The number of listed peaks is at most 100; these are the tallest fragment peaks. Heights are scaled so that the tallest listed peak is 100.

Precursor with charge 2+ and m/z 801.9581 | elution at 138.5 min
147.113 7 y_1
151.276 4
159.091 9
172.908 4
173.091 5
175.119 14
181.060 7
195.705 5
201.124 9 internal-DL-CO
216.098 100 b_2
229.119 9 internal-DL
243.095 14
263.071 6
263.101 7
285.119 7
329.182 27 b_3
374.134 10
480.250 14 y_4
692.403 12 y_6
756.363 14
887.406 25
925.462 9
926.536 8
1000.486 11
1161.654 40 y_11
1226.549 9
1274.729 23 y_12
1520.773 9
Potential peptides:
* SQILGADLILVFADK	highly likely
Modifications: none
Calculated mass: 1601.9029 Da
Cleavages seen: 6 of 14
Protein match: Outer membrane protein beta-barrel domain-containing protein (B9G79_14690, A0A1Z3NDK8)
Neutral mass: 1601.902 Da

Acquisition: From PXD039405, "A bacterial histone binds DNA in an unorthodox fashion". Proteolytic enzyme: trypsin. The technique used to fragment the peptides was HCD.